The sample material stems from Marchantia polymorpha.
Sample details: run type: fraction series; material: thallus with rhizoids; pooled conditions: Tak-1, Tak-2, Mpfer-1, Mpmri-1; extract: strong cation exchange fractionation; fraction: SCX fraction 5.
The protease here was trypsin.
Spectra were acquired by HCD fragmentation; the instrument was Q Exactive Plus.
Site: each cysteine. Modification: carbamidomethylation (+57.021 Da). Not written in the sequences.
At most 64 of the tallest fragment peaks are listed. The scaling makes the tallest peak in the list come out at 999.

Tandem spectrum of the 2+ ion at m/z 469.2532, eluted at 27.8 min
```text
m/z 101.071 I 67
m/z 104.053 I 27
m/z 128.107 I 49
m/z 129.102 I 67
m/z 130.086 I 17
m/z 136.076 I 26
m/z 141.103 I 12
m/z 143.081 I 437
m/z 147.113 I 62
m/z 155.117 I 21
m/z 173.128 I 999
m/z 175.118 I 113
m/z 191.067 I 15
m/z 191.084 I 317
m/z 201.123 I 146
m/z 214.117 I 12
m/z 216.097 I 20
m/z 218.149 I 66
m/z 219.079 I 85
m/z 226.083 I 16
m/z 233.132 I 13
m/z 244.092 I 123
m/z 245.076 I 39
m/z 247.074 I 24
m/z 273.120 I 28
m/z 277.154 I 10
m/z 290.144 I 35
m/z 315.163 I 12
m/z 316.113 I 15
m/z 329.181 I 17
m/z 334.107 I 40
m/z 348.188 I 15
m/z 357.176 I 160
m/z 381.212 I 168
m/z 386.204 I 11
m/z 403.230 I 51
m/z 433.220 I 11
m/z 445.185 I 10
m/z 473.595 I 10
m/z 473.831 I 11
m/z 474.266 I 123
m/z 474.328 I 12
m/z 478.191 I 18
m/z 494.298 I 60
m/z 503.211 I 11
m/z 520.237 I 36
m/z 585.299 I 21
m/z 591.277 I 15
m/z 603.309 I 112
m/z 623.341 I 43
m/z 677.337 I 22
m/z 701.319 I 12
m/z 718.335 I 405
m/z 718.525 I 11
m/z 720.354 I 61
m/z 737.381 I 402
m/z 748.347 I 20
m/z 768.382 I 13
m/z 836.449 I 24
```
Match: TVNEIYAK
Confidence: 99%
Chemical formula: C42H68N10O14; Mass error: +0.2 ppm; Bond coverage: 7 of 7; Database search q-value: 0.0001; Species: Marchantia polymorpha; Neutral mass: 936.492 Da; Stretches of unproven order: none
Annotation:
* 147.113 = y1
* 218.149 = y2
* 381.212 = y3
* 494.298 = y4
* 623.341 = y5
* 737.381 = y6
* 836.449 = y7
* 201.123 = b2
* 315.163 = b3
* 720.354 = b6
* 129.102 = y1-H2O
* 130.086 = y1-NH3
* 173.128 = a2
* 214.117 = internal VN
* 216.097 = internal NE-CO
* 226.083 = internal NE-H2O
* 244.092 = internal NE
* 277.154 = internal IY
* 348.188 = internal IYA
* 357.176 = internal NEI
* 520.237 = internal NEIY
* 136.076 = imm(Y)
Apparently also in the isolation window: SMDEAIDR (2+, m/z 468.71): y1 175.118, b2 219.079, y2 290.144, b3 334.107, y3 403.230, y4 474.266, y5 603.309, y6 718.335